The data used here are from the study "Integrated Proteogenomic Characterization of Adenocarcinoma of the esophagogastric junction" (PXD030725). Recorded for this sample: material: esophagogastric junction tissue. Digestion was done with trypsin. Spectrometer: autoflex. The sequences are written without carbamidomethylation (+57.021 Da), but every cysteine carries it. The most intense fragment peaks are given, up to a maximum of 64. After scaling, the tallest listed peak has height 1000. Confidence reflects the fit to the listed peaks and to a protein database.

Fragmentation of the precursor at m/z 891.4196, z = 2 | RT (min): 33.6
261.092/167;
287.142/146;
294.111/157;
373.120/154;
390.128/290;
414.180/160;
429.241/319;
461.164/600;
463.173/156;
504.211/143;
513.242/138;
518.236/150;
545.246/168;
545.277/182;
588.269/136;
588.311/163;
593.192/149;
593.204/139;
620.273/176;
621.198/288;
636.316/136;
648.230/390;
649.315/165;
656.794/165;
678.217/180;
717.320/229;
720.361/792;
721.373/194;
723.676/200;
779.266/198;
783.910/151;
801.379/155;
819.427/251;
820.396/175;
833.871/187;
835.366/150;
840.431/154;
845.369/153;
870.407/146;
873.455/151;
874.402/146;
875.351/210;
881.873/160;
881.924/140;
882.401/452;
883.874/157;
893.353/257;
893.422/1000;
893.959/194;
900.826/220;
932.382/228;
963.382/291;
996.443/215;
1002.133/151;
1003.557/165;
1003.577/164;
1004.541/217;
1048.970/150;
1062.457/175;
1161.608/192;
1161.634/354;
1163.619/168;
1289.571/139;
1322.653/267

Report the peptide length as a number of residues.
Its length is 16 residues.

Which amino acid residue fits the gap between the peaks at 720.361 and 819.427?
That is a gap of 99.066, so it matches valine (V) (residue mass 99.068).

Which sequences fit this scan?
MEEACGTIAVYQGPQK
Match probability: 99%

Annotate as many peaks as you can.
261.092: b2
390.128: b3
429.241: y4
461.164: b4
593.204: a5
621.198: b5
678.217: b6
720.361: y6
779.266: b7
819.427: y7
873.455: y8-NH3
882.401: precursor-H2O^2+
963.382: b9
1003.557: y9
1062.457: b10
1161.634: y11

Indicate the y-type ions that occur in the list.
y4, y6, y7, y9 and y11.